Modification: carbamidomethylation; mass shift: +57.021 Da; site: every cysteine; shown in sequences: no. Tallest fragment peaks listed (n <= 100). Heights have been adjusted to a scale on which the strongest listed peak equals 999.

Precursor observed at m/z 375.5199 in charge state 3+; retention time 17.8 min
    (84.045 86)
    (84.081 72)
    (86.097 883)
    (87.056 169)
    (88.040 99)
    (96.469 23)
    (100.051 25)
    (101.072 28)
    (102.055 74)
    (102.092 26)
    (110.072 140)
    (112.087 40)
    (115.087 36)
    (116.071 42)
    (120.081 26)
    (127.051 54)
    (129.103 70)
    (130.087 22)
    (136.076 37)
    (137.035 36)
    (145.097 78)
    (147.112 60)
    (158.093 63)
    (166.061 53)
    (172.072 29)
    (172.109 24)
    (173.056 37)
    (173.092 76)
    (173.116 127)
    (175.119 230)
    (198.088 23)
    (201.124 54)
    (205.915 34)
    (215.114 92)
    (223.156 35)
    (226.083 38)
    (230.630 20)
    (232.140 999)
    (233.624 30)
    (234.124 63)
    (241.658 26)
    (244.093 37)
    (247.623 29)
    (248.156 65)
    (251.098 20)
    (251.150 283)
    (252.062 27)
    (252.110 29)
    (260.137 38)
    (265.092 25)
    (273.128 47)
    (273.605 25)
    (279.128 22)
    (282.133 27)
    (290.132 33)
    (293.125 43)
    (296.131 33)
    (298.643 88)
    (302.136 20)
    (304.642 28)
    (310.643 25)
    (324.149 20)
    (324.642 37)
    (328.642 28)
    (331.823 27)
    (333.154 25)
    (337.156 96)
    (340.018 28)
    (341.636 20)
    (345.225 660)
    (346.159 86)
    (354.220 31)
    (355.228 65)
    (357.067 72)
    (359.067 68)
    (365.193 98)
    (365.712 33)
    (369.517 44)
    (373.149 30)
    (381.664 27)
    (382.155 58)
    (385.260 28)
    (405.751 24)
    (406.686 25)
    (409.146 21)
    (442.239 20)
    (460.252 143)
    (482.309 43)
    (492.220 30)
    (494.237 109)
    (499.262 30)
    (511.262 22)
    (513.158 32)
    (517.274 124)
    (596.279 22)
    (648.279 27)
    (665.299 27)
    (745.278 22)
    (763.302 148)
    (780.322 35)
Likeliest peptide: LHNENGDLGR (confidence 99%)
Mods: none
Monoisotopic mass: 1123.5370 Da
Error: +0.7 ppm
Cleavages seen: 8 of 9
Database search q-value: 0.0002
Protein: Unc-54 (WBGene00117763, A0A2A6B7G8)
Protein positions: 1299-1308
Neutral mass: 1123.538 Da
Order not fixed by the main ion series: L1-H2
Annotation: imm E-H2O = 84.045; imm L/I = 86.097; imm N = 87.056; imm D = 88.040; imm E = 102.055; imm H = 110.072; imm R-NH3 = 112.087; y1-NH3 = 158.093; int NG = 172.072; int GD = 173.056; y3²⁺ = 173.116; y1 = 175.119; y2-NH3 = 215.114; a2 = 223.156; int NE-H2O = 226.083; y4²⁺ = 230.630; y2 = 232.140; int NE = 244.093; b4²⁺ = 247.623; b2 = 251.150; int HN = 252.110; b5-NH3²⁺ = 296.131; b5²⁺ = 304.642; b6-H2O²⁺ = 324.149; b6-NH3²⁺ = 324.642; b6²⁺ = 333.154; y3 = 345.225; b3 = 365.193; precursor-H2O³⁺ = 369.517; b7-H2O²⁺ = 381.664; b7-NH3²⁺ = 382.155; y4-H2O = 442.239; y4 = 460.252; b4 = 494.237; y5-H2O = 499.262; y5 = 517.274; b6-NH3 = 648.279; b6 = 665.299; b7-NH3 = 763.302; b7 = 780.322

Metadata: Organisms in this study: Caenorhabditis briggsae and Pristionchus pacificus. Recorded for this sample: material: whole animals (gravid adults); genotype: wild type; treatment: IgG control (rabbit IgG); time: adult; extract: immunoprecipitation. The proteins had been digested by trypsin. The mass spectrometer used was Q Exactive Plus, with HCD as the fragmentation method.